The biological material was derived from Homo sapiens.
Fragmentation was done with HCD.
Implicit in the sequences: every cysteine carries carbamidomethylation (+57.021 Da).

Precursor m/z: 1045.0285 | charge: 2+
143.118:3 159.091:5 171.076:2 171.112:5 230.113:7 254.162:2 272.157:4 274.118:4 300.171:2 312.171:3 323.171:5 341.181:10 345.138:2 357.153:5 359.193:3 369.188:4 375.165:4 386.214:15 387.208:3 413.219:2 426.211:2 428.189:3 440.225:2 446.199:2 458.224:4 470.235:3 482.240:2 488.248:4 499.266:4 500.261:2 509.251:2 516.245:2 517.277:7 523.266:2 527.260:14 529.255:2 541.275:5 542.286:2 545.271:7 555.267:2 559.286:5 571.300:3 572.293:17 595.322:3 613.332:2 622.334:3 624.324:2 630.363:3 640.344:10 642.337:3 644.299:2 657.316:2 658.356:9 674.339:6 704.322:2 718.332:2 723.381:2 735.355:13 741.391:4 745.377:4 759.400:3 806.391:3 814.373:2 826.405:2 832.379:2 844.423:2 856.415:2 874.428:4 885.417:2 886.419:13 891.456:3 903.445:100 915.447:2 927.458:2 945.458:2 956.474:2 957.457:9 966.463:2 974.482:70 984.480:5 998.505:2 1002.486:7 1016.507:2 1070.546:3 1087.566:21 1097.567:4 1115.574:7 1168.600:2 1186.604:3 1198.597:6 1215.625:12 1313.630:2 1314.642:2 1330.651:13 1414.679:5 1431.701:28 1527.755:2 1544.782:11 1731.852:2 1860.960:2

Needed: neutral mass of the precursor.
Neutral mass = 2 × (m/z − 1.00728) = 2088.042 Da.

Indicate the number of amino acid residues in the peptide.
Length: 18 residues.

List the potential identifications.
AVTSWLTDQIAPAYWRPN (0.99)

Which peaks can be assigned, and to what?
| m/z | ion |
|---|---|
| 143.12 | a2 |
| 159.09 | Imm-W |
| 171.11 | b2 |
| 230.11 | y2 |
| 254.16 | int. RP |
| 272.16 | b3 |
| 274.12 | int. SW |
| 300.17 | int. WL |
| 341.18 | b4-H2O |
| 345.14 | int. TDQ |
| 357.15 | int. TSW-H2O |
| 359.19 | b4 |
| 369.19 | y3-NH3 |
| 375.17 | int. TSW |
| 386.21 | y3 |
| 458.22 | int. LTDQ |
| 488.25 | int. TSWL |
| 516.25 | int. WLTD |
| 517.28 | a5 |
| 527.26 | b5-H2O |
| 545.27 | b5 |
| 555.27 | y4-NH3 |
| 572.29 | y4 |
| 630.36 | a6 |
| 640.34 | b6-H2O |
| 657.32 | y11-NH3^2 |
| 658.36 | b6 |
| 674.34 | int. PAYWR |
| 718.33 | y5-NH3 |
| 735.36 | y5 |
| 741.39 | b7-H2O |
| 759.40 | b7 |
| 806.39 | y6 |
| 856.42 | b8-H2O |
| 874.43 | b8 |
| 886.42 | y7-NH3 |
| 903.45 | y7 |
| 957.46 | y8-NH3 |
| 974.48 | y8 |
| 984.48 | b9-H2O |
| 1002.49 | b9 |
| 1070.55 | y9-NH3 |
| 1087.57 | y9 |
| 1097.57 | b10-H2O |
| 1115.57 | b10 |
| 1168.60 | b11-H2O |
| 1186.60 | b11 |
| 1198.60 | y10-NH3 |
| 1215.63 | y10 |
| 1313.63 | y11-NH3 |
| 1314.64 | y11-NH3 M+1 |
| 1330.65 | y11 |
| 1414.68 | y12-NH3 |
| 1431.70 | y12 |
| 1527.76 | y13-NH3 |
| 1544.78 | y13 |

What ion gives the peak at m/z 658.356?
The signal at m/z 658.356 is annotated b6: the first 6 residues (AVTSWL), charge 1+.